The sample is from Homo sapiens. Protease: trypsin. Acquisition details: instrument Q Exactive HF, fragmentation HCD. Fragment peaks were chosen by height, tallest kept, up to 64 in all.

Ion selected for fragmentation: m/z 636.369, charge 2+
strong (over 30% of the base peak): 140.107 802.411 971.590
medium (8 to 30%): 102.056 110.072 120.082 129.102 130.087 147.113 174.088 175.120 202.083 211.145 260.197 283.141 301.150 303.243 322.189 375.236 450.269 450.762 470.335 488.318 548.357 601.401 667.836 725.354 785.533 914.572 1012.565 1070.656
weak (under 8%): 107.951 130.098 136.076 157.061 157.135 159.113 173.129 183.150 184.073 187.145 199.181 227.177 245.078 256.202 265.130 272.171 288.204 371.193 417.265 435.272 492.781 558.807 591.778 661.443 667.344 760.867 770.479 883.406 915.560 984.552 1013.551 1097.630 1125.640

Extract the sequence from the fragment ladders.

The precursor ion at m/z 636.369 carries charge 2+, so its neutral mass is 1270.723 Da.

y series, C-terminal end first, starting from the mass of water plus a proton (19.018):
y1 175.120: +156.102 = R
y2 288.204: +113.084 = L/I
y3 375.236: +87.032 = S
y4 488.318: +113.082 = L/I
y5 601.401: +113.083 = L/I
y ion 785.533: +184.132 = a gap (could be A + L/I, in either order)
y ion 914.572: +129.039 = E
y ion 971.590: +57.018 = G
y ion 1070.656: +99.066 = V
Interval from the last y ion to the full peptide (MH+): 201.07 = a gap (could be N + S, in either order)

b ions read from the N-terminal end; the starting point is a proton (1.007):
b2 202.083: +201.076 = a gap (could be N + S, in either order)
b3 301.150: +99.067 = V
b ion 984.552: +683.402 = an open gap
b ion 1097.630: +113.078 = L/I
End of the b ladder to MH+ - H2O: 156.09 = R

Reading, N- to C-terminus: (201.076 Da)VGE(184.132 Da)LLSLR (unresolved stretches are given as masses). Read L as L or I.

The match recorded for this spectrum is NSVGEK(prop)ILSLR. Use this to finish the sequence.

201.076 = NS (calculated 201.075)
184.132 = K(prop) (calculated 184.121)
Its calculated mass is 1270.725 Da, and the precursor gives 1270.723.

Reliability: 90%
Peak assignments:
  102.056 imm E
  174.088 a2
  175.120 y1
  184.073 b2-H2O
  199.181 internal IL-CO
  202.083 b2
  227.177 internal IL
  283.141 b3-H2O
  288.204 y2
  301.150 b3
  371.193 internal GEK(prop)
  375.236 y3
  488.318 y4
  492.781 b9++
  601.401 y5
  785.533 y6
  914.572 y7
  971.590 y8
  984.552 b9
  1070.656 y9
  1097.630 b10